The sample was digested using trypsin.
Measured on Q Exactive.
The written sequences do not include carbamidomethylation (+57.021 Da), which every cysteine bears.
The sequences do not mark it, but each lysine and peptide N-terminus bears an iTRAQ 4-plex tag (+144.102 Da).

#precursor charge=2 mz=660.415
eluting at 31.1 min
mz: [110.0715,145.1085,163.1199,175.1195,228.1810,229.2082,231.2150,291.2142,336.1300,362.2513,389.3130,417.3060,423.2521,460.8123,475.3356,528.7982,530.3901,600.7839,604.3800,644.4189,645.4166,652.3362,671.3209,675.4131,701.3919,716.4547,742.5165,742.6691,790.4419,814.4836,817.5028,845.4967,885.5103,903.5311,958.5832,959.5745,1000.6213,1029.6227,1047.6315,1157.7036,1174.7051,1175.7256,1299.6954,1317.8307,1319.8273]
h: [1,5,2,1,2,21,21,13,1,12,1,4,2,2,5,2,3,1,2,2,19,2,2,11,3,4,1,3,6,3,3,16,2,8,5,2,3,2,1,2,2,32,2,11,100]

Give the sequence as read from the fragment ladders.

The precursor appears at m/z 660.415 with charge 2+; its neutral mass is 1318.815 Da.

y fragments, read from the C-terminus, starting with one water and one proton (19.018):
y1 291.2142: +272.1964 = K(+144.10)
y2 362.2513: +71.0371 = A
y3 475.3356: +113.0843 = L/I
y4 604.3800: +129.0444 = E
y5 675.4131: +71.0331 = A
y6 790.4419: +115.0288 = D
y7 903.5311: +113.0892 = L/I
From the end of the y ladder to the whole peptide (MH+): 416.29 = K(+144.10) with the terminal +144.10

From the N-terminus, the b series, with one proton (1.007) as its origin:
b1 417.3060: +416.2987 = K(+144.10) with the terminal +144.10
b2 530.3901: +113.0841 = L/I
b3 645.4166: +115.0265 = D
b4 716.4547: +71.0381 = A
b5 845.4967: +129.0420 = E
b6 958.5832: +113.0865 = L/I
b7 1029.6227: +71.0395 = A
Interval from the last b ion to the full peptide (MH+ less H2O): 272.19 = K(+144.10)

Calculated mass 1318.819 Da; matched peptide KIDAEIAK. The mass differences alone cannot distinguish L from I.

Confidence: 0.99
Peak annotations:
mz,ion
145.1085,intact tag
291.2142,y1
362.2513,y2
389.3130,a1
417.3060,b1
423.2521,b5++
475.3356,y3
530.3901,b2
604.3800,y4
645.4166,b3
675.4131,y5
716.4547,b4
790.4419,y6
817.5028,a5
845.4967,b5
885.5103,y7-H2O
903.5311,y7
958.5832,b6
1029.6227,b7
1319.8273,prec